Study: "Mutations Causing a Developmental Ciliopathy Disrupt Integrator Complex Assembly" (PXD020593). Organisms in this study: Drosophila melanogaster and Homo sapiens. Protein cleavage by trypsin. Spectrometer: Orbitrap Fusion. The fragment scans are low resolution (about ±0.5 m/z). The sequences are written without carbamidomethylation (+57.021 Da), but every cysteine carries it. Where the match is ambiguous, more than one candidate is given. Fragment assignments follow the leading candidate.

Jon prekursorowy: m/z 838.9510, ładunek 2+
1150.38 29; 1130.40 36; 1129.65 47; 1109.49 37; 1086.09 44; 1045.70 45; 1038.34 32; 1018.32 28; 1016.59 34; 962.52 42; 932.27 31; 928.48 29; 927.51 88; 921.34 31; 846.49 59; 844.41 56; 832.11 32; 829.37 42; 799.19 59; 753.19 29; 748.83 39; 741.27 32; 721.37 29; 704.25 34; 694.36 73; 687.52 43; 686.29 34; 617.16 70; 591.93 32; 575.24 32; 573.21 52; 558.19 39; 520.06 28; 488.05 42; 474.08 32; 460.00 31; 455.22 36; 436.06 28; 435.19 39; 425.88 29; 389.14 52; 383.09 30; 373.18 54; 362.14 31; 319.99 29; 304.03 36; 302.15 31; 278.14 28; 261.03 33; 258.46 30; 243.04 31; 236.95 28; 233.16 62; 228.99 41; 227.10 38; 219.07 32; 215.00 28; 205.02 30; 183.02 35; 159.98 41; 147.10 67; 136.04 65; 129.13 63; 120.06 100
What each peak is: 927.51 (y8) | 147.10 (y1) | 129.13 (y1-H2O) | 233.16 (b2) | 389.14 (y3) | 573.21 (y5) | 1129.65 (y10) | 435.19 (b4) | 686.29 (y6) | 302.15 (b3-H2O) | 205.02 (a2) | 928.48 (y8 isotope) | 319.99 (b3) | 215.00 (b2-H2O) | 520.06 (a5)
Proposed sequence: MTSDIAMQLIAILEK
Probability: 0.99
Also possible: none
Modifications: none | Calculated monoisotopic mass: 1675.8889 Da | Matched intensity: 26% | Backbone bonds with an ion: 9 of 14 | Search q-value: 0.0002 | Organism: Drosophila melanogaster | Order not shown by the fragments: M1-T2, A6-M7, Q8-L9, A11-I12, L13-E14